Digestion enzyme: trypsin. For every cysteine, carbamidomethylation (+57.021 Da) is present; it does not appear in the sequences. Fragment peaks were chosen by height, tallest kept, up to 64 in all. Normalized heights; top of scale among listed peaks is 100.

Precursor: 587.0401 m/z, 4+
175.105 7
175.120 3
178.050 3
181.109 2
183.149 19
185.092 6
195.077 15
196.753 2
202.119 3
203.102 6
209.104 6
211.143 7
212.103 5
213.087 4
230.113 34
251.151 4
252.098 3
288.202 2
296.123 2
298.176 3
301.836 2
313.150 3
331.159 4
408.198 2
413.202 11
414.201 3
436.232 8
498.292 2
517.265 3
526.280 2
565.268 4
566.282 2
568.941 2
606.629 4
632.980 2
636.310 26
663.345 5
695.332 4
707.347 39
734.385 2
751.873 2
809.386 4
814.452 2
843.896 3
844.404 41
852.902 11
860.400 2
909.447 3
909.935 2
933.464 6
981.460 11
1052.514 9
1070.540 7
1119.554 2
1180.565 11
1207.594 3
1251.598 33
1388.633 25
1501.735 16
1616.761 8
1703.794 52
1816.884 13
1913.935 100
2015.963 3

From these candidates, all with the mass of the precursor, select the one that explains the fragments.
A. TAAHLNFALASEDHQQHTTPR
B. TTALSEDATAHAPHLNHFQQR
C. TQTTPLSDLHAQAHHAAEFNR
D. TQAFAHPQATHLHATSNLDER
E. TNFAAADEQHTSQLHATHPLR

Option C.

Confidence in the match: firm
Marked peaks:
- 175.120: y1
- 436.232: y3
- 565.268: y4
- 636.310: y5
- 707.347: y6
- 981.460: y8
- 1052.514: y9
- 1180.565: y10
- 1251.598: y11
- 1388.633: y12
- 1616.761: y14
- 1703.794: y15
- 1816.884: y16
- 1913.935: y17
- 230.113: b2
- 331.159: b3
- 844.404: b8
- 1501.735: b14
- 843.896: y15-17(2+)
- 212.103: b2-18
- 213.087: b2-17
- 313.150: b3-18
- 414.201: b4-18
- 202.119: a2
- 181.109: internal-HA-28
- 183.149: internal-PL-28
- 185.092: internal-TT-18
- 203.102: internal-TT
- 209.104: internal-HA
- 211.143: internal-PL
- 251.151: internal-LH
- 298.176: internal-PLS
- 408.198: internal-HAQA
- 413.202: internal-PLSD
- 663.345: internal-PLSDLH